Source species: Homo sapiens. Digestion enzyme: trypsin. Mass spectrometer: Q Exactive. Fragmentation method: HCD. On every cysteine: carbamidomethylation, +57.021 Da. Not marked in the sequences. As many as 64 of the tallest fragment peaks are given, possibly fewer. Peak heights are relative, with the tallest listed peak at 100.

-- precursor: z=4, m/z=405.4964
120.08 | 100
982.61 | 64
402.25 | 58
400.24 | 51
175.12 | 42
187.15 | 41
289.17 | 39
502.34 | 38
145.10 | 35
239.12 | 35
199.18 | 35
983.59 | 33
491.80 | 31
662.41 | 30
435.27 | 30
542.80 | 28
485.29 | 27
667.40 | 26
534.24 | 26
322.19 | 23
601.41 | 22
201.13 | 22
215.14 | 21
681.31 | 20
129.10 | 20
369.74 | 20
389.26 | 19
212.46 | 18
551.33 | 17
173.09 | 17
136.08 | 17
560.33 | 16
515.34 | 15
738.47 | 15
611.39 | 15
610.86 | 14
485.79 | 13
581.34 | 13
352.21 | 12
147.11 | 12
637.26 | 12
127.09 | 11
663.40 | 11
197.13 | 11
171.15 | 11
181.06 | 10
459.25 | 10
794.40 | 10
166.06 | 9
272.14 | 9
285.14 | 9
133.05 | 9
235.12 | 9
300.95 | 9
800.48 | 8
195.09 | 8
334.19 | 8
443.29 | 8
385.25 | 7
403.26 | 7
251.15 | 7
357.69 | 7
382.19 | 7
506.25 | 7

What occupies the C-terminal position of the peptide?
Arginine, i.e. R.

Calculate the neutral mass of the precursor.
The expression (m/z − 1.00728) × 4 evaluates to 1617.956 Da.

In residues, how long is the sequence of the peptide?
Residues: 14.

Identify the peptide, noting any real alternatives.
ATLITHPFHVITLR
Conf.: 99%

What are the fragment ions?
imm F at 120.08; a2 at 145.10; b2 at 173.09; y1 at 175.12; ITH-H2O internal at 334.19; ITH internal at 352.21; y6++ at 369.74; HPF internal at 382.19; y3 at 389.26; y8++ at 491.80; y4 at 502.34; y9-H2O++ at 551.33; y9++ at 560.33; y5 at 601.41; y10++ at 610.86; y11++ at 667.40; y6 at 738.47; y8 at 982.61